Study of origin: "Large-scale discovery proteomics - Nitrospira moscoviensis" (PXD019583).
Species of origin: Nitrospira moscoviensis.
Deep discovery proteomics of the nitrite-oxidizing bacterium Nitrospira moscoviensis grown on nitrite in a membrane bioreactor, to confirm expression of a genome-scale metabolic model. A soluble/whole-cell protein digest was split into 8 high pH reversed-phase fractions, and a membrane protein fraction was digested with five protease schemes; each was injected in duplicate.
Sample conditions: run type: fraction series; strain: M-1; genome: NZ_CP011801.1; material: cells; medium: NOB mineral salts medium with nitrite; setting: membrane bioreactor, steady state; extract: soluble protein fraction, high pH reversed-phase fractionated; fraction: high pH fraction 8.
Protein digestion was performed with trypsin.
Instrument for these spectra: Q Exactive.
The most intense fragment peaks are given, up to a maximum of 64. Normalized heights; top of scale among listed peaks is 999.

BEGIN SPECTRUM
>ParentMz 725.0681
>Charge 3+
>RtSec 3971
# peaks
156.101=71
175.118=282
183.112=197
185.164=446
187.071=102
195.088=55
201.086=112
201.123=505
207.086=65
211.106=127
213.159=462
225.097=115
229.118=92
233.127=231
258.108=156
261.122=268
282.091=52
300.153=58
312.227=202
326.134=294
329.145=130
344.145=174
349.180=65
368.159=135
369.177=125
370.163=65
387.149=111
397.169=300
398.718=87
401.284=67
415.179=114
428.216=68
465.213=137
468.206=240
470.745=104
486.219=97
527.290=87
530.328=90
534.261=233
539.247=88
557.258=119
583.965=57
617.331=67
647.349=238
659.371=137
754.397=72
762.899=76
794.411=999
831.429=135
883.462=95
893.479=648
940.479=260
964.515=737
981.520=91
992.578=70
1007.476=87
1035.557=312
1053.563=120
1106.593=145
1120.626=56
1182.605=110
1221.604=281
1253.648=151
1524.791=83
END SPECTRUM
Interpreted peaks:
ion	m/z
y_1	175.118
y_3	401.284
y_4	530.328
y_5	659.371
y_6²⁺	398.718
y_7	883.462
y_8	940.479
y_8²⁺	470.745
y_9	1053.563
y_9²⁺	527.290
y_10	1182.605
y_11	1253.648
y_14	1524.791
y_14²⁺	762.899
y_15²⁺	831.429
b_2	213.159
b_3	312.227
b_11	1120.626
y_9-H2O	1035.557
y_14-NH3²⁺	754.397
a_2	185.164
EIG internal	300.153
Best candidate: IVVLSHGTIAEIGSHEELLR (99%)
Calculated monoisotopic mass: 2172.1903 Da | Protein's organism: Nitrospira moscoviensis | Neutral mass: 2172.182 Da | Residues the ladder does not order: I1-V2, L4-S5, G7-I9
Probably co-isolated: EVDAAAVFINASSR, 2+, precursor 725.37. Ions: b_2 229.118, b_3 344.145, y_3 349.180, b_4 415.179, b_5 486.219, y_5 534.261, b_6 557.258, y_6 647.349, y_7 794.411, y_8 893.479, y_9 964.515, y_11 1106.593